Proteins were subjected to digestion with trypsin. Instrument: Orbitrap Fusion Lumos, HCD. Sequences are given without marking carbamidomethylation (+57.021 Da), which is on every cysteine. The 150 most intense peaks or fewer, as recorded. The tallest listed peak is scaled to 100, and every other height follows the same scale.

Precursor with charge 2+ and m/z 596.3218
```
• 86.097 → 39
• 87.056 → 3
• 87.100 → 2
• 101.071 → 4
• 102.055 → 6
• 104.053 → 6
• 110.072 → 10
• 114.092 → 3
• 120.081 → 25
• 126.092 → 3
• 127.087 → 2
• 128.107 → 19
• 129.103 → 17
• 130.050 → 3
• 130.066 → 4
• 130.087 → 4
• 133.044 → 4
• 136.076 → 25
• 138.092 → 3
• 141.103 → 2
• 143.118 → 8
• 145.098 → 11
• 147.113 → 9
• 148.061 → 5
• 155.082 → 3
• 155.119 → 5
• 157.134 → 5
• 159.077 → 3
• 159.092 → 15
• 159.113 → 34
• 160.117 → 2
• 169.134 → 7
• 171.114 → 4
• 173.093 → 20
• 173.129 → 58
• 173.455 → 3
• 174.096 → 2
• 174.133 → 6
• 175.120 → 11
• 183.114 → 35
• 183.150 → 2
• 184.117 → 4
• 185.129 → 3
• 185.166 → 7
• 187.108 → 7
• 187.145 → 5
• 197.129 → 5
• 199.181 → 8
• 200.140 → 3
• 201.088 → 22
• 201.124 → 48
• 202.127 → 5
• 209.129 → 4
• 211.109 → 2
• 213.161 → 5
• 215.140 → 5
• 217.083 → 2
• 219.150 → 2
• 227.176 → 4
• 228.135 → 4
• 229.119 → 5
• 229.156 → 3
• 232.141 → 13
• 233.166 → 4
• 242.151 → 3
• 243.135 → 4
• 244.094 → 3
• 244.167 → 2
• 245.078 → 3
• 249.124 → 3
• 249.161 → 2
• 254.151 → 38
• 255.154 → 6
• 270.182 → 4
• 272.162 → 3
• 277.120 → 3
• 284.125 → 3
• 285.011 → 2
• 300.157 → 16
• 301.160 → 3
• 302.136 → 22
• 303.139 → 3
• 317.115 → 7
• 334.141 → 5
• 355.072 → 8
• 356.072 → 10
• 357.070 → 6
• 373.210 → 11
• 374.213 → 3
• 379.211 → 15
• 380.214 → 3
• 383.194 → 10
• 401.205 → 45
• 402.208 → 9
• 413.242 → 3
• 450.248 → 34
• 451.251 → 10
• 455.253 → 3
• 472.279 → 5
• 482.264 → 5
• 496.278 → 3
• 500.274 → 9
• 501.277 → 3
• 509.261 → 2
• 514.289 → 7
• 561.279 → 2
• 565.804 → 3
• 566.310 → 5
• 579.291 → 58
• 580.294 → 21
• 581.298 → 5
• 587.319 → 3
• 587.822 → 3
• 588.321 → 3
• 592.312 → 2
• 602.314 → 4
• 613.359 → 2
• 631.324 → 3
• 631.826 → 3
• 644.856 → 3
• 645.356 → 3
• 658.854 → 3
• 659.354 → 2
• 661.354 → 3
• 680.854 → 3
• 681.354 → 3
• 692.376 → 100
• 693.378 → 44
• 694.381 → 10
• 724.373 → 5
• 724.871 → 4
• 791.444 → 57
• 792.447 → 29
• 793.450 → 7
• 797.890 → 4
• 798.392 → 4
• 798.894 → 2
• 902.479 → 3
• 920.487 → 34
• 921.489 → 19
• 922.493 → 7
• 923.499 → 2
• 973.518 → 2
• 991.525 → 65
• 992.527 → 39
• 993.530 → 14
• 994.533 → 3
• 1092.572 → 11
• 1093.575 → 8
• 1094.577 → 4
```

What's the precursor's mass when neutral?
The expression (m/z − 1.00728) × 2 evaluates to 1190.629 Da.

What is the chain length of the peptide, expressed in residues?
The peptide is 11 residues long.

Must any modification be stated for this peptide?
None to report.

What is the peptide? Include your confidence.
VTAEVLEAFGR
Certainty: very high
Also possible: none found

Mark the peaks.
* 86.10 = immonium L/I
* 87.10 = immonium L/I iso1
* 102.06 = immonium E
* 120.08 = immonium F
* 145.10 = internal-TA-28
* 155.08 = internal-TA-18
* 173.09 = internal-TA
* 173.13 = a2
* 174.10 = internal-TA iso1
* 174.13 = a2 iso1
* 175.12 = y1
* 183.11 = b2-18
* 184.12 = b2-18 iso1
* 185.17 = internal-VL-28
* 201.09 = internal-AE
* 201.12 = b2
* 202.13 = b2 iso1
* 211.11 = internal-EV-18
* 213.16 = internal-VL
* 215.14 = internal-LE-28
* 229.12 = internal-EV
* 232.14 = y2
* 243.14 = internal-LE
* 244.17 = a3
* 254.15 = b3-18
* 255.15 = b3-18 iso1
* 272.16 = b3
* 284.13 = internal-TAE-18
* 300.16 = internal-AEV
* 301.16 = internal-AEV iso1
* 302.14 = internal-TAE
* 303.14 = internal-TAE iso1
* 373.21 = a4
* 374.21 = a4 iso1
* 379.21 = y3
* 380.21 = y3 iso1
* 383.19 = b4-18
* 401.21 = b4
* 402.21 = b4 iso1
* 413.24 = internal-AEVL
* 450.25 = y4
* 451.25 = y4 iso1
* 472.28 = a5
* 482.26 = b5-18
* 500.27 = b5
* 501.28 = b5 iso1
* 561.28 = y5-18
* 579.29 = y5
* 580.29 = y5 iso1
* 581.30 = y5 iso2
* 587.32 = precursor-18(2+)
* 587.82 = precursor-18(2+) iso1
* 588.32 = precursor-18(2+) iso2
* 613.36 = b6
* 692.38 = y6
* 693.38 = y6 iso1
* 694.38 = y6 iso2
* 791.44 = y7
* 792.45 = y7 iso1
* 793.45 = y7 iso2
* 902.48 = y8-18
* 920.49 = y8
* 921.49 = y8 iso1
* 922.49 = y8 iso2
* 923.50 = y8 iso3
* 973.52 = y9-18
* 991.53 = y9
* 992.53 = y9 iso1
* 993.53 = y9 iso2
* 994.53 = y9 iso3
* 1092.57 = y10
* 1093.58 = y10 iso1
* 1094.58 = y10 iso2